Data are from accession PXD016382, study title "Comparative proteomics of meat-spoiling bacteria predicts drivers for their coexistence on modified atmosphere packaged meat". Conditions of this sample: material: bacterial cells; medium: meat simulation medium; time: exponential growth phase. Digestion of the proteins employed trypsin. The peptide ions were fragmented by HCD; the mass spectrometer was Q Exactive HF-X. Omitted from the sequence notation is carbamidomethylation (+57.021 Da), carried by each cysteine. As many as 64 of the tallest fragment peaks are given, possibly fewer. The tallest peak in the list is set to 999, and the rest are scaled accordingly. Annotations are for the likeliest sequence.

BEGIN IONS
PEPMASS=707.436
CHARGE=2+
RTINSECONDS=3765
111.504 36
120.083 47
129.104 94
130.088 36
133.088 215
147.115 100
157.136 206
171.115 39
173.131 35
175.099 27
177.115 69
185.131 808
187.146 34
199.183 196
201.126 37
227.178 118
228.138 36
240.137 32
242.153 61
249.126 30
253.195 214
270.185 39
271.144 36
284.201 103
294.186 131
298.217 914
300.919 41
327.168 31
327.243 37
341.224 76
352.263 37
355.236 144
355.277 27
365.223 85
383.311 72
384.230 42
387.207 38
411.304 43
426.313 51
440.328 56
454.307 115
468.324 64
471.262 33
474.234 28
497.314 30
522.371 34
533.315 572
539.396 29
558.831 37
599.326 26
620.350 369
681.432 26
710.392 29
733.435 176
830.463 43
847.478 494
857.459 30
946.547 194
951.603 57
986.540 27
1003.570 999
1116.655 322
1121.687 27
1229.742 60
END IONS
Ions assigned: {"y1": 147.115, "y2": 294.186, "y3": 365.223, "y5": 533.315, "y6": 620.350, "y7": 733.435, "y8": 847.478, "y9": 946.547, "y10": 1003.570, "y11": 1116.655, "y11²⁺": 558.831, "y12": 1229.742, "b2": 185.131, "b3": 298.217, "b4": 411.304, "b5": 468.324, "b7": 681.432, "y1-H2O": 129.104, "y1-NH3": 130.088, "y10-NH3": 986.540, "a2": 157.136, "a5": 440.328, "internal-LG": 171.115, "internal-LS-CO": 173.131, "internal-LL-CO": 199.183, "internal-LS": 201.126, "internal-LL": 227.178, "internal-NL": 228.138, "internal-PAA": 240.137, "internal-LGV": 270.185, "internal-GVN": 271.144, "internal-LLG": 284.201, "internal-SPAA": 327.168, "internal-ALLG": 355.236, "internal-LGVN": 384.230, "internal-PAAF": 387.207, "imm. F": 120.083}
Hits:
1) LALLGVNLSPAAFK [99%]
Monoisotopic mass: 1412.8391 Da
Bonds covered: 11 of 13
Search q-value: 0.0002
Precursor neutral mass: 1412.857 Da